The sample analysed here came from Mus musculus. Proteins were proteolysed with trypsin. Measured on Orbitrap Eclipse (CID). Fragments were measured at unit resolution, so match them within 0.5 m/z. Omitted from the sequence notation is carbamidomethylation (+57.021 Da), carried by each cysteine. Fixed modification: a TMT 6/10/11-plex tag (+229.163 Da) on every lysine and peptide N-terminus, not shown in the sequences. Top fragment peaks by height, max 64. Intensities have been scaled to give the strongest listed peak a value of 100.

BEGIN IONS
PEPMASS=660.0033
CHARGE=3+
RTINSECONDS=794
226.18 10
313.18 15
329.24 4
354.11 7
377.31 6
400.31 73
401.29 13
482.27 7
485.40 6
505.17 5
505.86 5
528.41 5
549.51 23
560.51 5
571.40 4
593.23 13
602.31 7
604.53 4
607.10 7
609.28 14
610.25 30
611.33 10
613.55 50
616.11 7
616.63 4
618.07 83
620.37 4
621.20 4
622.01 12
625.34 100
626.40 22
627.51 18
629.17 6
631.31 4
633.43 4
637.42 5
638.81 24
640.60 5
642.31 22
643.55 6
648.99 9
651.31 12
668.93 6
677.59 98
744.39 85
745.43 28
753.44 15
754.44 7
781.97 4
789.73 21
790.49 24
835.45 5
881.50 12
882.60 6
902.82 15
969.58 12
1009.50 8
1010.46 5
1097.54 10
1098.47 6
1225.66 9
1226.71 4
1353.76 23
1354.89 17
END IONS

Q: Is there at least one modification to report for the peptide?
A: Modifications to report: none.

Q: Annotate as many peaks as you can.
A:
313.18	y5++
377.31	y6++
400.31	y3
401.29	y3 iso1
505.17	y8++
528.41	y4
549.51	b7++
604.53	b8-H2O++
613.55	b8++
618.07	y10++
625.34	y5
626.40	y5 iso1
677.59	b9++
744.39	b4
745.43	b4 iso1
753.44	y6
754.44	y6 iso1
881.50	y7
882.60	y7 iso1
902.82	b13++
969.58	b6
1009.50	y8
1010.46	y8 iso1
1097.54	b7
1098.47	b7 iso1
1225.66	b8
1226.71	b8 iso1
1353.76	b9
1354.89	b9 iso1

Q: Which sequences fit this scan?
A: EEQQPQQQQPQPQR
Estimated confidence: firm

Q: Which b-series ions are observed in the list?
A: b4, b6, b7, b8, b9 and b13.

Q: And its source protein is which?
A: Double-strand-break repair protein rad21 homolog (Rad21, Q61550), residues 428 to 441.